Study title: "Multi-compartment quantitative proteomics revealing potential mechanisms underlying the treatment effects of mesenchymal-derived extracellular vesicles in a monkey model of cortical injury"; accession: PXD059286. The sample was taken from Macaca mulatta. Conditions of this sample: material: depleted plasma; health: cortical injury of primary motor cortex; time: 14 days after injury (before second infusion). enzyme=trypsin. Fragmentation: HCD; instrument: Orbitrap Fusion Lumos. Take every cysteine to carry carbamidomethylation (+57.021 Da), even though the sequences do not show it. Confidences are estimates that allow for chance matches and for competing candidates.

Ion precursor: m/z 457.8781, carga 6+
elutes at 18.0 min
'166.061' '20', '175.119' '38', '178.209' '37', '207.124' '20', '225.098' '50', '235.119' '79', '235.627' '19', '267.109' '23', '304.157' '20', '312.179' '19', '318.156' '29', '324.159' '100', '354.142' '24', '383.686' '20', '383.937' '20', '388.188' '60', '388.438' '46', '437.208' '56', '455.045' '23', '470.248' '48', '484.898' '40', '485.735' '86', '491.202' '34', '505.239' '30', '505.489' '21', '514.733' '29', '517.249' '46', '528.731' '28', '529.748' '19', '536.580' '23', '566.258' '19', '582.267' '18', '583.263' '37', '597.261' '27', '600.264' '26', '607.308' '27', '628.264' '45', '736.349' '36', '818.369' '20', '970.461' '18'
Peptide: SHEHHPHGHHPHAHHPHEHGTHR (prob. 99%)
Mods: none | Formula: C117H156N50O30 | Error: +1.1 ppm | Matched intensity: 70% | Backbone bonds with an ion: 15 of 22 | Observed mass: 2741.225 Da | Termini: one end was not made by the enzyme | Order not fixed by the main ion series: S1-H2, P6-H9, H12-H14, G20-T21
Fragment matches:
324.159: y8+++
485.735: y8++
235.119: internal-HP
437.208: y7++
225.098: b2+
470.248: y4+
517.249: y13+++
628.264: b5+
484.898: y12+++
175.119: y1+
736.349: y6+
491.202: b4+
528.731: b9++
597.261: b10++
607.308: y5+
600.264: a5+
354.142: b3+
455.045: precursor-NH3^6
267.109: internal-HE
207.124: internal-HP-CO
304.157: y5++
818.369: b14++
312.179: y2+
566.258: internal-PHGHH
235.627: y4++
970.461: y8+